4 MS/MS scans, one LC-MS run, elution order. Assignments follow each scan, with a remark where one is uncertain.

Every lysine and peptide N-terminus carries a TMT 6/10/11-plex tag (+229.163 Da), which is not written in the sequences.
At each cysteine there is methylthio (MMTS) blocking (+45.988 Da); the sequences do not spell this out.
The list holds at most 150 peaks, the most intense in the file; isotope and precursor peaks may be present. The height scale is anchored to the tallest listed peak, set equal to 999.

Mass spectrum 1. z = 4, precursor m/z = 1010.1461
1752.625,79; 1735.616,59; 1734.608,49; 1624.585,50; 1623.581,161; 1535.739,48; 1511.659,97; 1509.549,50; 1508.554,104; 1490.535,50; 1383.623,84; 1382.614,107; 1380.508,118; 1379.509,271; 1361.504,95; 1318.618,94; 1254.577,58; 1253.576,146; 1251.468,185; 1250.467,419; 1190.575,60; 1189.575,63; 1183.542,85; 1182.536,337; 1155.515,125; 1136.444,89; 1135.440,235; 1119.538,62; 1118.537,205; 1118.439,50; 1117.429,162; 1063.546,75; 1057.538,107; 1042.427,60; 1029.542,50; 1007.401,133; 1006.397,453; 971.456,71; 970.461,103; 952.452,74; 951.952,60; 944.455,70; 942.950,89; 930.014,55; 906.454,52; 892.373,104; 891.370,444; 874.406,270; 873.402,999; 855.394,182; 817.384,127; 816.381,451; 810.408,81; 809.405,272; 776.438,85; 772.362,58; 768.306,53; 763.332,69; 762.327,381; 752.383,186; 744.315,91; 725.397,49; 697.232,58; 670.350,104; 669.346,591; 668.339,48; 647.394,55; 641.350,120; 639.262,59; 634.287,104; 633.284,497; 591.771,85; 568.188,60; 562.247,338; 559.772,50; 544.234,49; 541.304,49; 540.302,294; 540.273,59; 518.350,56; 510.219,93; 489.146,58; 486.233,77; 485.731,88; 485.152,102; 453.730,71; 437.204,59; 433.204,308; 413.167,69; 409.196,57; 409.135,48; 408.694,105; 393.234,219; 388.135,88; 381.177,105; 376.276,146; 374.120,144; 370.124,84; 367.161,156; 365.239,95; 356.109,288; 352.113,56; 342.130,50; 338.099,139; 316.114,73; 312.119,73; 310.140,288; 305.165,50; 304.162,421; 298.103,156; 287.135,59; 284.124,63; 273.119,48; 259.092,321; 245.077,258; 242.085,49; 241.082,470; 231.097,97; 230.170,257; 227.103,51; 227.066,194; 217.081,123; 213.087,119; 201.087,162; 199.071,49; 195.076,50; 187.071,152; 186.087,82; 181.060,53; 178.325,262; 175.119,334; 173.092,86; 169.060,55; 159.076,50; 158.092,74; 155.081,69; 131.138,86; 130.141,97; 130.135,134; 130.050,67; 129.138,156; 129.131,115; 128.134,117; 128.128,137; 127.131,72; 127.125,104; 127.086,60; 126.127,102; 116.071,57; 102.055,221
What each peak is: 175.119 = y1 +R, 304.162 = y2 +E, 433.204 = y3 +E, 562.247 = y4 +E, 633.284 = y5 +A, 762.327 = y6 +E, 891.370 = y7 +E, 1006.397 = y8 +D, 1135.440 = y9 +E, 1250.467 = y10 +D, 1379.509 = y11 +E, 1508.554 = y12 +E, 1623.581 = y13 +D, 1752.625 = y14 +E, 393.234 = b1 +Y, 540.302 = b2 +F, 669.346 = b3 +E, 816.381 = b4 +M[Oxidation], 873.402 = b5 +G, 970.461 = b6 +P, 1182.536 = b8 +PD, 1253.576 = b9 +A, 1382.614 = b10 +E, 1511.659 = b11 +E, 158.092 = y1-NH3, 287.135 = y2-NH3, 544.234 = y4-H2O, 744.315 = y6-H2O, 1117.429 = y9-H2O, 1361.504 = y11-H2O, 1490.535 = y12-H2O, 1734.608 = y14-H2O, 752.383 = b4-CH4SO, 809.405 = b5-CH4SO, 855.394 = b5-H2O, 906.454 = b6-CH4SO, 1118.537 = b8-CH4SO, 1189.575 = b9-CH4SO, 1318.618 = b10-CH4SO, 365.239 = a1, 641.350 = a3, 127.086 = GP-CO internal, 155.081 = GP internal, 159.076 = DA-CO internal, 173.092 = AE-CO internal, 186.087 = GQ internal, 187.071 = DA internal, 201.087 = AE internal, 213.087 = PD internal, 217.081 = ED-CO internal, 227.066 = ED-H2O internal, 231.097 = EE-CO internal, 241.082 = EE-H2O internal, 245.077 = ED internal, 259.092 = EE internal, 273.119 = SGQ internal, 284.124 = PDA internal, 298.103 = DAE-H2O internal, 310.140 = PPD internal, 316.114 = DAE internal, 356.109 = EED-H2O internal, 367.161 = GPPD internal, 370.124 = EEE-H2O internal, 374.120 = EED internal, 381.177 = PPDA internal, 388.135 = EEE internal, 413.167 = PDAE internal, 489.146 = DEED internal, 510.219 = PPDAE internal, 639.262 = PPDAEE internal, 102.055 = Imm-E, 230.170 = cleaved tag, 126.127 = reporter, 127.125 = reporter, 127.131 = reporter, 128.128 = reporter, 128.134 = reporter, 129.131 = reporter, 129.138 = reporter, 130.135 = reporter, 130.141 = reporter, 131.138 = reporter, 242.085 = EE-H2O internal M+1, 305.165 = y2 M+1, 541.304 = b2 M+1, 634.287 = y5 M+1, 670.350 = b3 M+1, 763.332 = y6 M+1, 810.408 = b5-CH4SO M+1, 817.384 = b4 M+1, 874.406 = b5 M+1, 892.373 = y7 M+1, 971.456 = b6 M+1, 1007.401 = y8 M+1, 1118.439 = y9-H2O M+1, 1119.538 = b8-CH4SO M+1, 1136.444 = y9 M+1, 1183.542 = b8 M+1, 1190.575 = b9-CH4SO M+1, 1251.468 = y10 M+1, 1254.577 = b9 M+1, 1380.508 = y11 M+1, 1383.623 = b10 M+1, 1509.549 = y12 M+1, 1624.585 = y13 M+1, 1735.616 = y14-H2O M+1
Putative IDs: {"YFEM[Oxidation]GPPDAEEEEGSGQGEEDEEDEDEEAEEER isolated at M+1": "95%"}
Protein: Nischarin (Nisch, Q80TM9)
Order taken from the database: P7-D8, E12-E19

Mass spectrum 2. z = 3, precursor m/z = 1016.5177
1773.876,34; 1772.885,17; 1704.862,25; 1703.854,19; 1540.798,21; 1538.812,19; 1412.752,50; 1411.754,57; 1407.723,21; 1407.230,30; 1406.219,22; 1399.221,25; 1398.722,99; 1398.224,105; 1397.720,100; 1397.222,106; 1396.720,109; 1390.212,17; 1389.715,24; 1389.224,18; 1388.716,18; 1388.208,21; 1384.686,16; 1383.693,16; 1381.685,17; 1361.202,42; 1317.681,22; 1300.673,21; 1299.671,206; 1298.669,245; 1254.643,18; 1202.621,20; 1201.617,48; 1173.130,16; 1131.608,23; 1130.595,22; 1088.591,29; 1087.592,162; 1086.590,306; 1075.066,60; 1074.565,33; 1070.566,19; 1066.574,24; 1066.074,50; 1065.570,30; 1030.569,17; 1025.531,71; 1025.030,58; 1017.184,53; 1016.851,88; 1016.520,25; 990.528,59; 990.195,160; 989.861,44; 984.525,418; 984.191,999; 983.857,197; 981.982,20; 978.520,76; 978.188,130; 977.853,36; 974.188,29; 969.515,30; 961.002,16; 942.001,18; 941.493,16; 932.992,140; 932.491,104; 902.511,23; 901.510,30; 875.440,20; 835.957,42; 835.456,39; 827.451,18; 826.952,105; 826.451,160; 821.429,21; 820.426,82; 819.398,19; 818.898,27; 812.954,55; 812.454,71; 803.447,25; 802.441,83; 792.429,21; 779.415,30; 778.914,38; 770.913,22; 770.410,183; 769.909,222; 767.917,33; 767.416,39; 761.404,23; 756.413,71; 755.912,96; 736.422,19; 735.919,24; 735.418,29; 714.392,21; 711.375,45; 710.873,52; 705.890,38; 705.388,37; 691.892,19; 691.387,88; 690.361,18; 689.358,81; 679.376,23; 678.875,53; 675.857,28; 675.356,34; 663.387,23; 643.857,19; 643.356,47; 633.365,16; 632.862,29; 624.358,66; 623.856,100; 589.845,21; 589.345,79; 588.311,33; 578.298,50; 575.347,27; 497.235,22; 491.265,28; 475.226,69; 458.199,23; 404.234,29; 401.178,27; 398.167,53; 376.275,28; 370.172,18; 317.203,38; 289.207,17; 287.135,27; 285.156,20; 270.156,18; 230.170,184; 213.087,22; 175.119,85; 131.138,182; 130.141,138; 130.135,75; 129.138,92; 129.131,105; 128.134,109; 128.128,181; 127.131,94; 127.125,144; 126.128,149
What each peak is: 175.119 = y1 +R, 475.226 = y4 +GNE, 588.311 = y5 +I, 689.358 = y6 +T, 802.441 = y7 +I, 901.510 = y8 +V, 1086.590 = y10 +GQ, 1201.617 = y11 +D, 1298.669 = y12 +P, 1411.754 = y13 +L, 1540.798 = y14 +E, 1703.854 = y15 +Y, 317.203 = b1 +S, 404.234 = b2 +S, 491.265 = b3 +S, 578.298 = b4 +S, 691.387 = b5 +L, 820.426 = b6 +E, 589.345 = b7++ +K, 818.898 = b10++ +S[Phospho]YE, 875.440 = b11++ +L, 287.135 = y2-NH3, 401.178 = y3-NH3, 458.199 = y4-NH3, 1772.885 = y16-H3PO4, 1065.570 = y17-H3PO4++, 623.856 = b8-H3PO4++, 705.388 = b9-H3PO4++, 1538.812 = b10-H3PO4, 769.909 = b10-H3PO4++, 826.451 = b11-H3PO4++, 932.491 = b13-H3PO4++, 961.002 = b14-H3PO4++, 1025.030 = b15-H3PO4++, 1074.565 = b16-H3PO4++, 289.207 = a1, 663.387 = a5, 792.429 = a6, 983.857 = precursor-H3PO4+++, 1016.520 = precursor+++, 213.087 = PD internal, 285.156 = GQV internal, 398.167 = PDGQ internal, 497.235 = PDGQV internal, 230.170 = cleaved tag, 126.128 = reporter, 127.125 = reporter, 127.131 = reporter, 128.128 = reporter, 128.134 = reporter, 129.131 = reporter, 129.138 = reporter, 130.135 = reporter, 130.141 = reporter, 131.138 = reporter, 589.845 = b7++ M+1, 624.358 = b8-H3PO4++ M+1, 690.361 = y6 M+1, 705.890 = b9-H3PO4++ M+1, 770.410 = b10-H3PO4++ M+1, 770.913 = b10-H3PO4++ M+2, 803.447 = y7 M+1, 819.398 = b10++ M+1, 821.429 = b6 M+1, 826.952 = b11-H3PO4++ M+1, 827.451 = b11-H3PO4++ M+2, 902.511 = y8 M+1, 932.992 = b13-H3PO4++ M+1, 1016.851 = precursor+++ M+1, 1017.184 = precursor+++ M+2, 1025.531 = b15-H3PO4++ M+1, 1066.074 = y17-H3PO4++ M+1, 1066.574 = y17-H3PO4++ M+2, 1075.066 = b16-H3PO4++ M+1, 1087.592 = y10 M+1, 1088.591 = y10 M+2, 1202.621 = y11 M+1, 1299.671 = y12 M+1, 1300.673 = y12 M+2, 1412.752 = y13 M+1, 1704.862 = y15 M+1, 1773.876 = y16-H3PO4 M+1
Putative IDs: {"SSSSLEKS[Phospho]YELPDGQVITIGNER": "99%"}
Precursor mass error: +1.5 ppm
Specificity: one end was not made by the enzyme
Order taken from the database: G14-Q15, G20-E22

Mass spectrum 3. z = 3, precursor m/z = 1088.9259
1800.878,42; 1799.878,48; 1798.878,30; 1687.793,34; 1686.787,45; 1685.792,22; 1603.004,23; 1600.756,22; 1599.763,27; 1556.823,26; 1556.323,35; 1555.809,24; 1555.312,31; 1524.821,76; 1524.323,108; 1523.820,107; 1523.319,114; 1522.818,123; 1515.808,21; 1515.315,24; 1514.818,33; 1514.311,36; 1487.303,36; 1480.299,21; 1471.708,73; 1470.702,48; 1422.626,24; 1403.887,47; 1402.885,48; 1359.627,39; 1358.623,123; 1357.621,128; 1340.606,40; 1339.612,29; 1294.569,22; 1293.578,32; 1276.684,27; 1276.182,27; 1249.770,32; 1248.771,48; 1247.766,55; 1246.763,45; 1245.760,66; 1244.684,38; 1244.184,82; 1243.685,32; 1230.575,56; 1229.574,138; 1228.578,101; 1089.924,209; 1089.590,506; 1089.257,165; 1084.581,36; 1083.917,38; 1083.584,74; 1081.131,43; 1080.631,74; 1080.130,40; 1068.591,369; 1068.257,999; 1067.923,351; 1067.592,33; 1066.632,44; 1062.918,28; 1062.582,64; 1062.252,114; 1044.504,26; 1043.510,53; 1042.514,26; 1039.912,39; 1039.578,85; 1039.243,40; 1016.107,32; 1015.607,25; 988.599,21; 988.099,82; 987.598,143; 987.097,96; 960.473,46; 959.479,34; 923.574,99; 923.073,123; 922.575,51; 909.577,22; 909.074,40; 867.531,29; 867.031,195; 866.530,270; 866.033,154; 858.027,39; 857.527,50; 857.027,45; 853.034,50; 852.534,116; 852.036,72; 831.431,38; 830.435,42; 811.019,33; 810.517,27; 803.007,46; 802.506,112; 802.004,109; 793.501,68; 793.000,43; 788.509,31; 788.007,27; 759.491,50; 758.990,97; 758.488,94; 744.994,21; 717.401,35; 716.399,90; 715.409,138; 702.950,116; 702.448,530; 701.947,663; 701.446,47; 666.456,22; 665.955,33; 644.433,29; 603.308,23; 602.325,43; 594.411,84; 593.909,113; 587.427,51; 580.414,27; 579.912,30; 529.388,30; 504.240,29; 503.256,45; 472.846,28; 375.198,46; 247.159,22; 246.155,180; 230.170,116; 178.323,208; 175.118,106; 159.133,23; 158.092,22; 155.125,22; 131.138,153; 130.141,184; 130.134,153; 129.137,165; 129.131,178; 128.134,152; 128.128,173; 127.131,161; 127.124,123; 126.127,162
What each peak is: 175.118 = y1 +R, 246.155 = y2 +A, 375.198 = y3 +E, 503.256 = y4 +Q, 602.325 = y5 +V, 715.409 = y6 +I, 830.435 = y7 +D, 959.479 = y8 +E, 587.427 = b1 +K, 472.846 = b2++ +K, 529.388 = b3++ +L, 593.909 = b4++ +E, 644.433 = b5++ +T, 1402.885 = b6 +D, 701.947 = b6++, 758.488 = b7++ +I, 1603.004 = b8 +S, 802.004 = b8++, 866.033 = b9++ +Q, 922.575 = b10++ +I, 987.097 = b11++ +Q[Deamidated], 1015.607 = b12++ +G, 1080.130 = b13++ +E, 158.092 = y1-NH3, 1042.514 = y9-CH4SO, 1228.578 = y11-CH4SO, 1357.621 = y12-CH4SO, 1470.702 = y13-CH4SO, 1685.792 = y15-CH4SO, 1798.878 = y16-CH4SO, 793.000 = b8-H2O++, 857.027 = b9-H2O++, 1067.592 = precursor-CH4SO+++, 230.170 = cleaved tag, 126.127 = reporter, 127.124 = reporter, 127.131 = reporter, 128.128 = reporter, 128.134 = reporter, 129.131 = reporter, 129.137 = reporter, 130.134 = reporter, 130.141 = reporter, 131.138 = reporter, 247.159 = y2 M+1, 594.411 = b4++ M+1, 702.448 = b6++ M+1, 702.950 = b6++ M+2, 758.990 = b7++ M+1, 759.491 = b7++ M+2, 793.501 = b8-H2O++ M+1, 802.506 = b8++ M+1, 803.007 = b8++ M+2, 831.431 = y7 M+1, 857.527 = b9-H2O++ M+1, 858.027 = b9-H2O++ M+2, 866.530 = b9++ M+1, 867.031 = b9++ M+2, 867.531 = b9++ M+3, 987.598 = b11++ M+1, 988.099 = b11++ M+2, 988.599 = b11++ M+3, 1016.107 = b12++ M+1, 1080.631 = b13++ M+1, 1081.131 = b13++ M+2, 1229.574 = y11-CH4SO M+1, 1230.575 = y11-CH4SO M+2, 1358.623 = y12-CH4SO M+1, 1359.627 = y12-CH4SO M+2, 1403.887 = b6 M+1, 1471.708 = y13-CH4SO M+1, 1799.878 = y16-CH4SO M+1, 1800.878 = y16-CH4SO M+2
Putative IDs: {"KKLETDISQIQ[Deamidated]GEM[Oxidation]EDIVQEAR": "95%"}
Precursor mass error: +1.0 ppm
Order taken from the database: none

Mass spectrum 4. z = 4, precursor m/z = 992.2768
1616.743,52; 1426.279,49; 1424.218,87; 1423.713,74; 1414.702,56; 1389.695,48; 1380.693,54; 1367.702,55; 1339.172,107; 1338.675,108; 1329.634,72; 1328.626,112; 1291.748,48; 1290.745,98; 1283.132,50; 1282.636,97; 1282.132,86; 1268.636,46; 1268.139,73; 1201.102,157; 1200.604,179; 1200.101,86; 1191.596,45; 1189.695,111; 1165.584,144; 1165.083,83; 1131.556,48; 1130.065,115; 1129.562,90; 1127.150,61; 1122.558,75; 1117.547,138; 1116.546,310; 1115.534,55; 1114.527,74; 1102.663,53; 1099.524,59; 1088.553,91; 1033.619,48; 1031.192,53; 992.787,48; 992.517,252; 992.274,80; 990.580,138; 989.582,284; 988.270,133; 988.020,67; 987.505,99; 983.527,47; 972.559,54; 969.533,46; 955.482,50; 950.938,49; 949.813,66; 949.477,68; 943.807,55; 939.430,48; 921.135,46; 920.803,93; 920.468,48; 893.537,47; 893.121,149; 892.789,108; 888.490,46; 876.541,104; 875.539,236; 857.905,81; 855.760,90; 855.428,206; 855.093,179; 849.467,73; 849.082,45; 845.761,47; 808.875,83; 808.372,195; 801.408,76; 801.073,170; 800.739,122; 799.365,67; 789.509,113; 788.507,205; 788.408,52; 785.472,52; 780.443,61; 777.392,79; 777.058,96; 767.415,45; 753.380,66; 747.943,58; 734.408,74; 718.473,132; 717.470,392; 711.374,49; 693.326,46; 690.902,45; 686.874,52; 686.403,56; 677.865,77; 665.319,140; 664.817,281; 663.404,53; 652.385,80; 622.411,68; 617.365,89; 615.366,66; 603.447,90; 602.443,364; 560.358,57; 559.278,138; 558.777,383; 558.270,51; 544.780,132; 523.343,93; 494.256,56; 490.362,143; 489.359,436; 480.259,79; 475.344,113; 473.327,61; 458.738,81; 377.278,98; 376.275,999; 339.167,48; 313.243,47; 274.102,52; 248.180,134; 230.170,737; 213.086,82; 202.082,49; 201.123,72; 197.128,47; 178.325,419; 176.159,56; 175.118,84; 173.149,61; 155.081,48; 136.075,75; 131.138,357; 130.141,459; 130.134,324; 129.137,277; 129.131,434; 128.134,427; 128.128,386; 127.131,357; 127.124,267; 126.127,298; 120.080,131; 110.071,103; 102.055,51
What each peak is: none made
Putative IDs: unidentified

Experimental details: The sample was sourced from Mus musculus. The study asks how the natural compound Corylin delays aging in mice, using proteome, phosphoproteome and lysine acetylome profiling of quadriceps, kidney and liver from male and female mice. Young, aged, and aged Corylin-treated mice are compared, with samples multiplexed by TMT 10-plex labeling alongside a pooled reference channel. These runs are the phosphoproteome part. Sample conditions: strain: C57BL/6J; material: quadriceps muscle; extract: TiO2 phosphopeptide enrichment (acetyl-lysine flow-through); sex: female; mixed groups: young, aged, aged + Corylin, pooled reference. Peptides were generated by digestion with trypsin. Instrument = Orbitrap Fusion Lumos.